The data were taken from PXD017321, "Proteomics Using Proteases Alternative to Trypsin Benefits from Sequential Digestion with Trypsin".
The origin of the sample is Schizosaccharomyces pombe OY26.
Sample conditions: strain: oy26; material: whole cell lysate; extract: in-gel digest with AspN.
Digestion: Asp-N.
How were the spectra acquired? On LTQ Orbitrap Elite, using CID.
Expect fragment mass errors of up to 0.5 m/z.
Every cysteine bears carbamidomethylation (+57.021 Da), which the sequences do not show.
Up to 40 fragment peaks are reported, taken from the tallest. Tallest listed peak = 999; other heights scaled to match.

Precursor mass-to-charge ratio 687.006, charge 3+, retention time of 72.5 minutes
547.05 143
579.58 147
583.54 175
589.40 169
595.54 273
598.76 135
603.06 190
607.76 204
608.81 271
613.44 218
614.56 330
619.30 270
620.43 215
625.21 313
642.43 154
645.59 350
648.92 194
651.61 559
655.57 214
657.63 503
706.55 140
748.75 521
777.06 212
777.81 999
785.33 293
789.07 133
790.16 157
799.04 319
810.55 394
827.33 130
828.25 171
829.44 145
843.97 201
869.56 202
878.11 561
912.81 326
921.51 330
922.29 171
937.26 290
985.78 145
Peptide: DAPGHRDFIKNMITGTSQA (confidence 99%)
PTMs: none
Formula: C87H139N27O29S
Calculated monoisotopic mass: 2057.9953 Da
Cleavages seen: 8 of 18
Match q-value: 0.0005
Precursor neutral mass: 2057.996 Da
Order not shown by the fragments: P3-I13
Labelled peaks: 937.26 y17 2+; 625.21 y17 3+; 648.92 y18 3+ +A; 748.75 b13 2+; 799.04 b14 2+ +T; 827.33 b15 2+ +G; 878.11 b16 2+ +T; 921.51 b17 2+ +S; 985.78 b18 2+ +Q; 657.63 b18 3+